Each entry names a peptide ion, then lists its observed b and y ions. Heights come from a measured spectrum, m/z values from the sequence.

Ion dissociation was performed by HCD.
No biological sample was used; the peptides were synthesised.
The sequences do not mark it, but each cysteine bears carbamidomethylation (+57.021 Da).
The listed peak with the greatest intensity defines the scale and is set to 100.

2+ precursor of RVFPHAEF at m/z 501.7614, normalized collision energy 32
166.086 16 y(1)
250.653 3 b(4)(2+)
256.177 3 b(2)
295.129 2 y(2)
319.182 100 b(5)(2+)
354.701 43 b(6)(2+)
403.245 37 b(3)
419.222 39 b(7)(2+)
500.298 34 b(4)
503.225 4 y(4)
600.278 5 y(5)
637.357 29 b(5)
708.394 9 b(6)
747.346 2 y(6)
837.437 2 b(7)

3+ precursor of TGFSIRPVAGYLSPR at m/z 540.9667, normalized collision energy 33
159.076 15 b(2)
175.119 3 y(1)
272.172 4 y(2)
306.145 3 b(3)
359.204 14 y(3)
472.288 15 y(4)
480.269 2 y(9)(2+)
558.320 9 y(10)(2+)
614.862 19 y(11)(2+)
635.351 4 y(5)
658.378 100 y(12)(2+)
662.362 2 b(6)
692.373 11 y(6)
723.891 1 b(14)(2+)
731.912 64 y(13)(2+)
760.423 54 y(14)(2+)
763.410 8 y(7)
858.483 2 b(8)
862.478 1 y(8)
929.520 2 b(9)
959.531 11 y(9)
986.542 5 b(10)
1149.605 1 b(11)

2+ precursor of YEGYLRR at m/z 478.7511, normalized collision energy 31
175.119 47 y(1)
293.113 27 b(2)
304.187 2 y(4)(2+)
331.220 4 y(2)
332.698 100 y(5)(2+)
350.135 9 b(3)
397.219 18 y(6)(2+)
444.304 6 y(3)
513.198 2 b(4)
607.367 2 y(4)
664.389 27 y(5)
782.383 15 b(6)
793.432 8 y(6)

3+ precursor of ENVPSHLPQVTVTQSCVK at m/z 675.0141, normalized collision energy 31
147.113 8 y(1)
244.093 77 b(2)
343.161 13 b(3)
361.679 3 y(6)(2+)
406.212 9 y(3)
437.725 3 b(8)(2+)
493.244 31 y(4)
501.754 8 b(9)(2+)
601.812 2 b(11)(2+)
621.302 21 y(5)
623.827 4 y(11)(2+)
664.305 21 b(6)
680.369 17 y(12)(2+)
722.350 100 y(6)
777.389 19 b(7)
821.419 44 y(7)
840.941 26 y(15)(2+)
890.475 6 y(16)(2+)
922.466 54 y(8)
1002.500 12 b(9)
1021.535 17 y(9)
1101.569 2 b(10)
1202.616 2 b(11)
1246.646 43 y(11)

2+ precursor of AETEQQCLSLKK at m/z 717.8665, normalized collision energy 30
147.113 30 y(1)
201.087 56 b(2)
275.208 29 y(2)
302.135 23 b(3)
388.292 14 y(3)
431.177 8 b(4)
475.324 36 y(4)
502.781 15 y(8)(2+)
559.236 3 b(5)
567.303 13 y(9)(2+)
588.408 13 y(5)
617.827 100 y(10)(2+)
682.348 20 y(11)(2+)
687.294 11 b(6)
748.439 36 y(6)
847.325 3 b(7)
876.497 42 y(7)
960.409 3 b(8)
1004.556 44 y(8)
1047.441 3 b(9)
1133.598 25 y(9)
1234.646 34 y(10)